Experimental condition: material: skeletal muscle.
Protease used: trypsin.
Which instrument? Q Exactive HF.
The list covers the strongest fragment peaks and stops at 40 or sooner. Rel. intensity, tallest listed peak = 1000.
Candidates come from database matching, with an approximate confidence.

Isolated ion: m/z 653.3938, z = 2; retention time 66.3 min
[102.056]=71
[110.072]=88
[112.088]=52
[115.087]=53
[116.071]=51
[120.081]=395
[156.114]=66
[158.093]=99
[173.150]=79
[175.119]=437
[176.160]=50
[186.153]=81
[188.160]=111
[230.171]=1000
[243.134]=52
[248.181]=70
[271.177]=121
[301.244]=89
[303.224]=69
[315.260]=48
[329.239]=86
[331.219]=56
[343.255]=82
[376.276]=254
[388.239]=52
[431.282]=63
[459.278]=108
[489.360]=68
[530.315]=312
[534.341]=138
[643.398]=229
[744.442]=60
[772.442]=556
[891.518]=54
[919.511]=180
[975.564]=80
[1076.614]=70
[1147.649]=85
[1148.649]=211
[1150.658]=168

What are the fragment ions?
{"175.119": "y1", "534.341": "y4", "975.564": "y9", "331.219": "b1", "388.239": "b2", "459.278": "b3", "530.315": "b4", "643.398": "b5", "772.442": "b6", "919.511": "b7", "158.093": "y1-NH3", "271.177": "y2-NH3", "303.224": "a1", "431.282": "a3", "744.442": "a6", "891.518": "a7", "243.134": "internal LE", "102.056": "immonium E", "112.088": "immonium R-NH3", "120.081": "immonium F", "230.171": "tag ion"}

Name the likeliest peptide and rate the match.
#1 (+229.16)-TGAALEFVLR | very strong, 99%

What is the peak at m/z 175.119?
The annotation at m/z 175.119 is y1, which stands for the last residue (R), charge 1+.

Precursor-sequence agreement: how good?
Calculation gives m/z 653.3900, hence an error of +5.8 ppm.

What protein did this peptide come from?
Collagen alpha-3(VI) chain (Col6a3, E9PWQ3), residues 1105 to 1114.